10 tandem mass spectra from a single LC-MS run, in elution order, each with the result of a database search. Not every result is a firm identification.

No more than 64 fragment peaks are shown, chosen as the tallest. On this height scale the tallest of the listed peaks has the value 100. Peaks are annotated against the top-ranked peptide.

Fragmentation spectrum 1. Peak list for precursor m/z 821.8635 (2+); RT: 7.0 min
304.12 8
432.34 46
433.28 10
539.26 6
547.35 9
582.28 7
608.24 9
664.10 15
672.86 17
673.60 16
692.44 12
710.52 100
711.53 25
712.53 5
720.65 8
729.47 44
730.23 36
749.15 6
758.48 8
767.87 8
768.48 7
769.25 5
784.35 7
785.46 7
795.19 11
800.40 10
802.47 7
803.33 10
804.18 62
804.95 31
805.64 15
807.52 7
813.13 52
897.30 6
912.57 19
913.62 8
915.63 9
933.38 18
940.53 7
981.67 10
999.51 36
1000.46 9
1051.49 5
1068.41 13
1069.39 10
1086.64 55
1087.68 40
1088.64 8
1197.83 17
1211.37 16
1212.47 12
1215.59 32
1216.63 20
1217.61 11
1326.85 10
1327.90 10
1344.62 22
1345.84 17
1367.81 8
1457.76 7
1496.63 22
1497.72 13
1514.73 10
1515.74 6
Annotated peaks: 432.34 = y3 +REK; 547.35 = y4 +D; 710.52 = y5 +Y; 912.57 = y7 +SD; 999.51 = y8 +S; 1086.64 = y9 +S; 1215.59 = y10 +E; 608.24 = y10^2; 1344.62 = y11 +E; 672.86 = y11^2; 1457.76 = y12 +I; 729.47 = y12^2; 933.38 = b9; 1211.37 = b11 +YD; 1367.81 = b12 +R; 1496.63 = b13 +E; 749.15 = b13^2; 692.44 = y5-H2O; 807.52 = y6-H2O; 784.35 = y13-H2O^2; 539.26 = b5-H2O; 800.40 = b8-H2O; 813.13 = parent-H2O^2; 433.28 = y3+i; 711.53 = y5+i; 913.62 = y7+i; 1000.46 = y8+i; 1087.68 = y9+i; 1212.47 = b11+i; 1216.63 = y10+i; 1497.72 = b13+i
Leading candidate: GQIEESSSDYDREK
Certainty: very high, 99%
Formula: C66H103N19O30; Matched intensity: 63%; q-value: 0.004; Measured neutral mass: 1641.712 Da

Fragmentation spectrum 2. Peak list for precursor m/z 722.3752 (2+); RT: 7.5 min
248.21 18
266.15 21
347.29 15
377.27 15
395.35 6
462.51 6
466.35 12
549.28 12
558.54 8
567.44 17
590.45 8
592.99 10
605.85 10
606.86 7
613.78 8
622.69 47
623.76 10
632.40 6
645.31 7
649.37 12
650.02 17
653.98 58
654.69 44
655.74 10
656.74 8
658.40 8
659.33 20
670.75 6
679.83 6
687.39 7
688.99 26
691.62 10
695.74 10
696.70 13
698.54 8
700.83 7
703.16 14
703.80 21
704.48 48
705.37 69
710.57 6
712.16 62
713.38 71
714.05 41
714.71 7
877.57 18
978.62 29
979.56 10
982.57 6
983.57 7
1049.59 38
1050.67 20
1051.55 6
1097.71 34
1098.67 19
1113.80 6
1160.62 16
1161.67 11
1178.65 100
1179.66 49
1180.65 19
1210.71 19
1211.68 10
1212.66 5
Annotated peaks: 347.29 = y3 +LSK; 462.51 = y4 +D; 590.45 = y5 +Q; 877.57 = y8 +SSL; 978.62 = y9 +T; 1049.59 = y10 +A; 1178.65 = y11 +E; 653.98 = y12^2 +K; 266.15 = b2 +HK; 395.35 = b3 +E; 466.35 = b4 +A; 567.44 = b5 +T; 982.57 = b9; 1097.71 = b10 +D; 1210.71 = b11 +L; 1160.62 = y11-H2O; 248.21 = b2-H2O; 377.27 = b3-H2O; 549.28 = b5-H2O; 713.38 = parent-H2O^2; 979.56 = y9+i; 1050.67 = y10+i; 1098.67 = b10+i; 1161.67 = y11-H2O+i; 1179.66 = y11+i; 1211.68 = b11+i
Leading candidate: HKEATSSLQDLSK
Certainty: very high, 99%
Formula: C60H102N18O23; Matched intensity: 50%; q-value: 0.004; Measured neutral mass: 1442.736 Da

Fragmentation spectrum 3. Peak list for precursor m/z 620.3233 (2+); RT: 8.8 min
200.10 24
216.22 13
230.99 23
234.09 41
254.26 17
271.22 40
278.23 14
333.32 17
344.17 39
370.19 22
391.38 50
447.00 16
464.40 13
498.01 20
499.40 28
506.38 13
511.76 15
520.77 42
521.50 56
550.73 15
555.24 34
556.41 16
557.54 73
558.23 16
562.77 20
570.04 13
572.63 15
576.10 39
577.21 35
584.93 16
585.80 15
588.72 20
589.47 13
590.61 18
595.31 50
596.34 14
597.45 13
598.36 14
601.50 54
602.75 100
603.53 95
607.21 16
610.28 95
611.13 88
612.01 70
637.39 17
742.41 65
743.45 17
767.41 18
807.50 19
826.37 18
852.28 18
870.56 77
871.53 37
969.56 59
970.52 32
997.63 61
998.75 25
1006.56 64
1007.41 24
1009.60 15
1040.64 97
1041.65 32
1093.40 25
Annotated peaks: 234.09 = y2 +SK; 333.32 = y3 +V; 464.40 = y4 +M; 742.41 = y6 +DY; 870.56 = y7 +K; 969.56 = y8 +V; 1040.64 = y9 +A; 520.77 = y9^2; 584.93 = y10^2 +Q; 200.10 = b2 +AQ; 271.22 = b3 +A; 370.19 = b4 +V; 1006.56 = b9; 216.22 = y2-H2O; 254.26 = b3-NH3; 743.45 = y6+i; 871.53 = y7+i; 970.52 = y8+i; 1007.41 = b9+i; 1041.65 = y9+i
Leading candidate: AQAVKDYMVSK
Certainty: very high, 98%
Formula: C54H90N14O17S; Matched intensity: 34%; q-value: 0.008; Measured neutral mass: 1238.632 Da

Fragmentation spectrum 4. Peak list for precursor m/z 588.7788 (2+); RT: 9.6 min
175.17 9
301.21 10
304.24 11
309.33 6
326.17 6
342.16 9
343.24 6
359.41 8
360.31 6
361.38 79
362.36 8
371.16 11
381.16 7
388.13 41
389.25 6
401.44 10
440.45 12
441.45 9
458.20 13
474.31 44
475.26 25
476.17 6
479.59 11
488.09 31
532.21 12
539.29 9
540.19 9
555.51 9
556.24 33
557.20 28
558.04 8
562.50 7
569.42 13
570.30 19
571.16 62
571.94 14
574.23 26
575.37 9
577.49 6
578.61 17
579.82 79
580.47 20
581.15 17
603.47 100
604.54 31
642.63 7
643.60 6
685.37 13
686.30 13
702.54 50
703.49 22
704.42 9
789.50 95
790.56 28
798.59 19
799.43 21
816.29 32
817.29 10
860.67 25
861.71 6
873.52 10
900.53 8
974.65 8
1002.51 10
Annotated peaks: no assignments
Leading candidate: not identified
Measured neutral mass: 1175.543 Da

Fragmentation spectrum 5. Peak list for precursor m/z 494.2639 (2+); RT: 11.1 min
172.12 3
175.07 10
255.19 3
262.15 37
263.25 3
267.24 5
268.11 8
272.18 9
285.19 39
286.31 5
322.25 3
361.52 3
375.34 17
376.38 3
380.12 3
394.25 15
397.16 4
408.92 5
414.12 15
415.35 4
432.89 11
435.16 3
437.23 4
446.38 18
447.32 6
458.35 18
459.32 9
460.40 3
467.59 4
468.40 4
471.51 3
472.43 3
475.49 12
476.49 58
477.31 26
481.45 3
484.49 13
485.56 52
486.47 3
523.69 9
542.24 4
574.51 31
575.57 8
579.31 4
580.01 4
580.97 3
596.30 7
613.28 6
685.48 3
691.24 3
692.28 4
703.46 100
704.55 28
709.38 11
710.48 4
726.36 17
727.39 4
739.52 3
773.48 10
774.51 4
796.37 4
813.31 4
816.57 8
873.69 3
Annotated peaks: 175.07 = y1 +R; 262.15 = y2 +S; 375.34 = y3 +I; 446.38 = y4 +A; 574.51 = y5 +Q; 703.46 = y6 +E; 816.57 = y7 +L; 172.12 = b2 +NG; 285.19 = b3 +L; 414.12 = b4 +E; 542.24 = b5 +Q; 613.28 = b6 +A; 726.36 = b7 +I; 685.48 = y6-H2O; 267.24 = b3-H2O; 268.11 = b3-NH3; 397.16 = b4-NH3; 596.30 = b6-NH3; 709.38 = b7-NH3; 796.37 = b8-NH3; 485.56 = parent-H2O^2; 376.38 = y3+i; 447.32 = y4+i; 575.57 = y5+i; 704.55 = y6+i; 710.48 = b7-NH3+i; 727.39 = b7+i
Leading candidate: NGLEQAISR
Certainty: very high, 98%
Formula: C40H70N14O15; Matched intensity: 62%; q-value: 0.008; Measured neutral mass: 986.513 Da

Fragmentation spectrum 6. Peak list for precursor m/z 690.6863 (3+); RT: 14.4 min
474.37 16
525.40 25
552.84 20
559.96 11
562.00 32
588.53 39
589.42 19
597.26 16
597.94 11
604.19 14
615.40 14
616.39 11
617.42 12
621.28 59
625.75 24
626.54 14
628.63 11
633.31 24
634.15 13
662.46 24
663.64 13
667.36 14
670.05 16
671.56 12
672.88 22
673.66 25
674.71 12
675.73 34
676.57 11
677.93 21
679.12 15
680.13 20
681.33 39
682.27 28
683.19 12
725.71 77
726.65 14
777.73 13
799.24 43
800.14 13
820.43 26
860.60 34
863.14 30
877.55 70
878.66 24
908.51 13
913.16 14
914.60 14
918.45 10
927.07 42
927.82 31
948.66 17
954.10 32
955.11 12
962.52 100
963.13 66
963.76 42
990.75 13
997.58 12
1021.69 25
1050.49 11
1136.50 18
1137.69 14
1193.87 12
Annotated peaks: 474.37 = y4; 621.28 = y5 +M(+15.99); 820.43 = y7 +QA; 877.55 = y8 +G; 948.66 = y9 +A; 525.40 = y10^2 +T; 633.31 = b6; 908.51 = b9 +FGA; 1021.69 = b10 +I; 562.00 = b11^2 +T; 597.26 = b12^2 +A; 625.75 = b13^2 +G; 725.71 = b15^2 +QA; 799.24 = b16^2 +M(+15.99); 863.14 = b17^2 +Q; 927.07 = b18^2 +Q; 962.52 = b19^2 +A; 615.40 = b6-H2O; 588.53 = b12-H2O^2; 878.66 = y8+i
Leading candidate: KGYVNAFGAITAGQAM(+15.99)QQAK
Certainty: very high, 99%
Formula: C90H144N26O28S; Matched intensity: 46%; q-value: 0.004; Measured neutral mass: 2069.037 Da

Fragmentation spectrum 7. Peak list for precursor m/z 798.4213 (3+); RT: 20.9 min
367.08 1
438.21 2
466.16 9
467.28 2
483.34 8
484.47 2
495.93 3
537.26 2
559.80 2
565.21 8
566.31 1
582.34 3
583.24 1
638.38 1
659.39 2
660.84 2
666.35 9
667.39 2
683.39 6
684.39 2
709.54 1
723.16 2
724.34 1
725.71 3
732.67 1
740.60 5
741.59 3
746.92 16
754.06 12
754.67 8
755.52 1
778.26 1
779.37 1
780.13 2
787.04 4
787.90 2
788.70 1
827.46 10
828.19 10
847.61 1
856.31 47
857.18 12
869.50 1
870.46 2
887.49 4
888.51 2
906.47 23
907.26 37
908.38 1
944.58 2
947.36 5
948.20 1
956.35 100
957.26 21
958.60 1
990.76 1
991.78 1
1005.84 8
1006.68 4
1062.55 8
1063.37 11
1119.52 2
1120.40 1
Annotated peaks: no assignments
Leading candidate: none found
Measured neutral mass: 2392.242 Da

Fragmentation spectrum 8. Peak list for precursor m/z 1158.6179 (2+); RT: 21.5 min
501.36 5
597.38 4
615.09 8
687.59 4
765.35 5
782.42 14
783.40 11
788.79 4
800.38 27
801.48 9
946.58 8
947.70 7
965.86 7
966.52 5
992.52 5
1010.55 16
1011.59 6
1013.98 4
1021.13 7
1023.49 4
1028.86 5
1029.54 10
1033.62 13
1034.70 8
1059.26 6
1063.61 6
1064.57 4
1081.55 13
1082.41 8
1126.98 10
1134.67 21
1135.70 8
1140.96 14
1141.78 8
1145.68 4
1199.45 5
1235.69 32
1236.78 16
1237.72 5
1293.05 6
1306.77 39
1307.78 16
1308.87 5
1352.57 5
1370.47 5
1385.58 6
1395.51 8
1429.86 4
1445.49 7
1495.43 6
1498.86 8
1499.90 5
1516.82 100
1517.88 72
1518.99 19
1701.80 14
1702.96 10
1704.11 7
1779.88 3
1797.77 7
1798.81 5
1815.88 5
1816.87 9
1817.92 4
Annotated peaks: 501.36 = y4; 687.59 = y6 +SV; 946.58 = y9 +GTT; 1033.62 = y10 +S; 1134.67 = y11 +T; 1235.69 = y12 +T; 1306.77 = y13 +A; 1516.82 = y15 +PI; 1701.80 = y17 +GQ; 1816.87 = y18 +D; 800.38 = b8; 1010.55 = b10 +PI; 1081.55 = b11 +A; 1815.88 = b19; 1498.86 = y15-H2O; 597.38 = b6-H2O; 782.42 = b8-H2O; 992.52 = b10-H2O; 1063.61 = b11-H2O; 801.48 = b8+i; 1011.59 = b10+i; 1034.70 = y10+i; 1082.41 = b11+i; 1135.70 = y11+i; 1236.78 = y12+i; 1307.78 = y13+i; 1517.88 = y15+i; 1702.96 = y17+i; 1817.92 = y18+i
Leading candidate: SLADLDGQPIATTSGTTSVQLIK
Certainty: very high, 99%
Formula: C99H170N26O37; Matched intensity: 69%; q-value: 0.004; Measured neutral mass: 2315.221 Da

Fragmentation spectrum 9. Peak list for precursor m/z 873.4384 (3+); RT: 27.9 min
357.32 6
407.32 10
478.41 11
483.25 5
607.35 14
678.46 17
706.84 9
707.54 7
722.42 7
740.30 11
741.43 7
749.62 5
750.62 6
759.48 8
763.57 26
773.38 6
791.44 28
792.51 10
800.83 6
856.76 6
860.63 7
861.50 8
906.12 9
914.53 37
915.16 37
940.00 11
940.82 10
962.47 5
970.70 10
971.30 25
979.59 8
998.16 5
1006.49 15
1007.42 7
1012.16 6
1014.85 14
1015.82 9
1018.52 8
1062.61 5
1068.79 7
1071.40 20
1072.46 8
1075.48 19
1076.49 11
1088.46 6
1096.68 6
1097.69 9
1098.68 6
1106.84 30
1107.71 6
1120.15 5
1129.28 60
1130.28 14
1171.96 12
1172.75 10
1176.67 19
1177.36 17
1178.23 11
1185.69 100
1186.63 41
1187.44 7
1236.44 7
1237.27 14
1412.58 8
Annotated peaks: 407.32 = y3 +MEK; 478.41 = y4 +A; 607.35 = y5 +E; 678.46 = y6 +A; 791.44 = y7 +I; 1018.52 = y9 +NI; 1075.48 = y10 +G; 940.00 = y18^2; 1068.79 = y21^2 +GSI; 483.25 = b5; 740.30 = b8 +GSI; 914.53 = b19^2; 971.30 = b20^2 +I; 1006.49 = b21^2 +A; 1071.40 = b22^2 +E; 1106.84 = b23^2 +A; 773.38 = y7-H2O; 722.42 = b8-H2O; 706.84 = b15-H2O^2; 763.57 = b16-H2O^2; 1097.69 = b23-H2O^2; 741.43 = b8+i; 792.51 = y7+i; 1076.49 = y10+i
Leading candidate: AIAQVGSISANSDESIGNIIAEAMEK
Certainty: high, 90%
Formula: C109H184N30O42S; Matched intensity: 39%; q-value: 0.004; Measured neutral mass: 2617.293 Da

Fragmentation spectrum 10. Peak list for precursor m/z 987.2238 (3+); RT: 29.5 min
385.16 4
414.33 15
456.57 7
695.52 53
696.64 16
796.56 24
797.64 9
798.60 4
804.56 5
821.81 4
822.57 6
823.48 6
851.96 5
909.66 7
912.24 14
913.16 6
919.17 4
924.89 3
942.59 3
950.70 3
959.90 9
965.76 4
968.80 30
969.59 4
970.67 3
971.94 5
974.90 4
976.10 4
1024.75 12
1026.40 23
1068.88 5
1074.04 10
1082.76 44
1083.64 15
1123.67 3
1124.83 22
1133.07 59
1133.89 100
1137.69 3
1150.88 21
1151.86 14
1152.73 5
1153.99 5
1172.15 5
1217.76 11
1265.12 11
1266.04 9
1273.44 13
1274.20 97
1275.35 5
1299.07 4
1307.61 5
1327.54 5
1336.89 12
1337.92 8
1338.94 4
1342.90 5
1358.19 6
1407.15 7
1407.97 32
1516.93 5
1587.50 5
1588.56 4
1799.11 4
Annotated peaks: 414.33 = y4; 695.52 = y7 +PAL; 796.56 = y8 +T; 909.66 = y9 +I; 1024.75 = y10 +D; 1137.69 = y11 +L; 912.24 = b17^2; 968.80 = b18^2 +L; 1026.40 = b19^2 +D; 1082.76 = b20^2 +I; 1133.07 = b21^2 +T; 1074.04 = b20-H2O^2 or b20-NH3^2; 1265.12 = b24-H2O^2 or b24-NH3^2; 696.64 = y7+i; 797.64 = y8+i
Leading candidate: IANGDM(+15.99)LGKDQPVILQLLDITPALPAVK
Certainty: high, 90%
Formula: C133H227N33O40S; Matched intensity: 38%; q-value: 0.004; Measured neutral mass: 2958.650 Da

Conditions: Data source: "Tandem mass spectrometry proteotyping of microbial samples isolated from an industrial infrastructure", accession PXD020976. Peptides were generated by digestion with trypsin. Note that the instrument was LTQ Orbitrap. MS2 resolution: low (0.5 m/z tolerance).